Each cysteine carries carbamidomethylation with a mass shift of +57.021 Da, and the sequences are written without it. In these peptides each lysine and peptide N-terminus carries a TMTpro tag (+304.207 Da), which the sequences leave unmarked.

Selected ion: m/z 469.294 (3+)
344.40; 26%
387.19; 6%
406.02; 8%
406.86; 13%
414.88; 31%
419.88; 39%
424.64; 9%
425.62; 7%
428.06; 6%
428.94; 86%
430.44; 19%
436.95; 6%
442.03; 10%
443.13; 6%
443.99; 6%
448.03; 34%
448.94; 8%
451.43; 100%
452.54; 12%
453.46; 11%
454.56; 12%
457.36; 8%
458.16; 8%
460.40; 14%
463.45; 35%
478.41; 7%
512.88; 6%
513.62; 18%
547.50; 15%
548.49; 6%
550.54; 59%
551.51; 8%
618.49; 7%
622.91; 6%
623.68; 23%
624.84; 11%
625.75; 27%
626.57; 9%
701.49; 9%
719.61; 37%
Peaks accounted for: y1 at 451.43, b5++ at 428.94, y2 at 550.54, b5-H2O++ at 419.88, b4 at 719.61, p-H2O+++ at 463.45, y3++ at 344.40, y5++ at 430.44, b2 at 547.50, y1 isotope at 452.54, y2 isotope at 551.51, b6++ at 478.41, b3 at 618.49, b2 isotope at 548.49
Putative peptide: IEATHVK (98%)
PTMs: only the fixed ones | Molecular formula: C51[13C]14H110N12[15N]4O17 | Theoretical neutral mass: 1404.8586 Da | Cleavages seen: 5 of 6 | Measured neutral mass: 1404.860 Da | Residues the ladder does not order: I1-E2

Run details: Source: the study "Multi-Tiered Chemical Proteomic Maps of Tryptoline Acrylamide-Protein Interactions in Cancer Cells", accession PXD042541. Sample from Homo sapiens. Sample details: strain: Ramos; material: cells. Protease for the digest: trypsin. Peptides were fragmented with CID. The fragment scans are low resolution (about ±0.5 m/z).